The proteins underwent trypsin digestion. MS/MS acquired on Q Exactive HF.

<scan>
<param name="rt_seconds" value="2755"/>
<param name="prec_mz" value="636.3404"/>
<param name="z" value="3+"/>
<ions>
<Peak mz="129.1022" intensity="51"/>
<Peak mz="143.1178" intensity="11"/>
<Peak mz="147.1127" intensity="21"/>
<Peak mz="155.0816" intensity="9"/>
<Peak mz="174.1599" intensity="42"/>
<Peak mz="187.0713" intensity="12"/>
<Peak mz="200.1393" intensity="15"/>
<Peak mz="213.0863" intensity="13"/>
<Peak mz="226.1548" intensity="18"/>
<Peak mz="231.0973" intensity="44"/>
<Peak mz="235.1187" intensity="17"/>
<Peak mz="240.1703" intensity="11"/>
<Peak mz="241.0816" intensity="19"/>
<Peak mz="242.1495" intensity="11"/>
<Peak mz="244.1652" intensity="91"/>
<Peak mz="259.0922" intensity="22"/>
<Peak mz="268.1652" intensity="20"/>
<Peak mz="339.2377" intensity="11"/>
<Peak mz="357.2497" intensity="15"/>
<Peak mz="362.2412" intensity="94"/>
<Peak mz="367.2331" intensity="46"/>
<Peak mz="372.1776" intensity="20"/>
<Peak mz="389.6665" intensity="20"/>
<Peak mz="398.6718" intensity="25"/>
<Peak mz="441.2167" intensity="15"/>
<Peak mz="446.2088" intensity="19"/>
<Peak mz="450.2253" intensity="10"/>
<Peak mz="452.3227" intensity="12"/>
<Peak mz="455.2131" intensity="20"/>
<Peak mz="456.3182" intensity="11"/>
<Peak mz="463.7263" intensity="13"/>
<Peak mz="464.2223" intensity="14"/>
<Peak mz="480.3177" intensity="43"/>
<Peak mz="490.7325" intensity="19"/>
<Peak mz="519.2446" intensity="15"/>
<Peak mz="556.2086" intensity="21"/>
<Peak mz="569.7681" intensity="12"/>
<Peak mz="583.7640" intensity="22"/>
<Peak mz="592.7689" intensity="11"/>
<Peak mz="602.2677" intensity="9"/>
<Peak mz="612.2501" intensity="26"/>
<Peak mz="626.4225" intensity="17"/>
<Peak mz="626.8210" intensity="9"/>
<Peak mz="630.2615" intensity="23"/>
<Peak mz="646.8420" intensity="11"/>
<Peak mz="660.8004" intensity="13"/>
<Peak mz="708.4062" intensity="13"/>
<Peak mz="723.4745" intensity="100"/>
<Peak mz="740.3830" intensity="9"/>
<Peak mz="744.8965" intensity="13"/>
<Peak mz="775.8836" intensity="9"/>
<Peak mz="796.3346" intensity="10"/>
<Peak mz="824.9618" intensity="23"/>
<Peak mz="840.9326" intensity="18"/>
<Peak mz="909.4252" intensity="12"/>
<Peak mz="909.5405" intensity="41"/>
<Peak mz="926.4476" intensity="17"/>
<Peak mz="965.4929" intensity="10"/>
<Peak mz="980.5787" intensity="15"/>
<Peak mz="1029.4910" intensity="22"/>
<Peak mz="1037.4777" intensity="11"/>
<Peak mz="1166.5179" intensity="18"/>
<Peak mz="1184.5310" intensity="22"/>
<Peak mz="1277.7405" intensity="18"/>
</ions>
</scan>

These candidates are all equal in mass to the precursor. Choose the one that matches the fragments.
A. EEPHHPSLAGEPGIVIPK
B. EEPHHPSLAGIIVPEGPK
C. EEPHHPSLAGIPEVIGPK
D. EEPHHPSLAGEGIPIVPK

EEPHHPSLAGEPGIVIPK, candidate A. Matches among the b and y ions: 17 for A, 9 for B, 9 for C and 14 for D.

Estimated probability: 99%
Fragment ions:
- 147.1127: y1
- 244.1652: y2
- 357.2497: y3
- 456.3182: y4
- 626.4225: y6
- 723.4745: y7
- 362.2412: y7²⁺
- 909.5405: y9
- 980.5787: y10
- 1277.7405: y13
- 824.9618: y16²⁺
- 259.0922: b2
- 630.2615: b5
- 464.2223: b8²⁺
- 1184.5310: b11
- 592.7689: b11²⁺
- 775.8836: b15²⁺
- 129.1022: y1-H2O
- 226.1548: y2-H2O
- 339.2377: y3-H2O
- 241.0816: b2-H2O
- 612.2501: b5-H2O
- 796.3346: b7-H2O
- 398.6718: b7-H2O²⁺
- 909.4252: b8-H2O
- 455.2131: b8-H2O²⁺
- 490.7325: b9-H2O²⁺
- 1037.4777: b10-H2O
- 519.2446: b10-H2O²⁺
- 1166.5179: b11-H2O
- 583.7640: b11-H2O²⁺
- 660.8004: b13-H2O²⁺
- 231.0973: a2
- 602.2677: a5
- 155.0816: internal-PG
- 187.0713: internal-GE
- 235.1187: internal-PH
- 242.1495: internal-LAG
- 268.1652: internal-PGI
- 367.2331: internal-PGIV
- 372.1776: internal-PHH
- 480.3177: internal-PGIVI